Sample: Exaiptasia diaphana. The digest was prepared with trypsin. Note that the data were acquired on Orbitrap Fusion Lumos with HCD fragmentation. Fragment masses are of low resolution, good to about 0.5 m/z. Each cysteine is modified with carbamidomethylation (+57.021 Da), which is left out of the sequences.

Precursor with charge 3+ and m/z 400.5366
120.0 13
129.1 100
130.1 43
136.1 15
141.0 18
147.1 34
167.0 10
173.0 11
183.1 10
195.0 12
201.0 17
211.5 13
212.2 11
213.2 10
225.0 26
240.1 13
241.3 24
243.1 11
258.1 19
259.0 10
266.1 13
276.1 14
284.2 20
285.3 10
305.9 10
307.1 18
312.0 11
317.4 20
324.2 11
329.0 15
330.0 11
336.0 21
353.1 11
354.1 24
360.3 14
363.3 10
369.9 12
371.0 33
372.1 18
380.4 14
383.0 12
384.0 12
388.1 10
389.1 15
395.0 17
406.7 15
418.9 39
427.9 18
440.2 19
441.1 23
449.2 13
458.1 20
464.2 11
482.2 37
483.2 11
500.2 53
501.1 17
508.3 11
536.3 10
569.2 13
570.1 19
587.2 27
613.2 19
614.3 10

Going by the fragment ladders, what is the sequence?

For the precursor at m/z 400.5366 in charge state 3+, the neutral mass is 1198.588 Da.

The y series goes from the C-terminus, and its starting value is water plus a proton (19.018):
y1 147.1: +128.1 = K/Q
y2 284.2: +137.1 = H
y3 371.0: +86.8 = S
y4 500.2: +129.2 = E
y5 613.2: +113.0 = L/I
Delta (MH+ - last y): 586.4 = a stretch of undetermined residues

b ladder from the N-terminus, baseline proton = 1.007:
b? 458.1: +457.1 = a stretch of undetermined residues
b? 587.2: +129.1 = E

Combined: [gap 457.1]ELESH(K/Q). These steps give only the mass of each gap. L is written for L/I.

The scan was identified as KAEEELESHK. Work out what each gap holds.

457.1 = KAEE (calculated 457.217)
Its calculated mass is 1198.583 Da, and the precursor gives 1198.588.

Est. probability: 99%
Labelled peaks: 129.1 y(1)-H2O, 147.1 y(1), 183.1 b(2)-NH3, 266.1 y(2)-H2O, 284.2 y(2), 307.1 y(5)^2, 371.0 y(3), 440.2 b(4)-H2O, 458.1 b(4), 500.2 y(4), 501.1 y(4) 13C, 536.3 y(9)^2, 587.2 b(5), 613.2 y(5), 614.3 y(5) 13C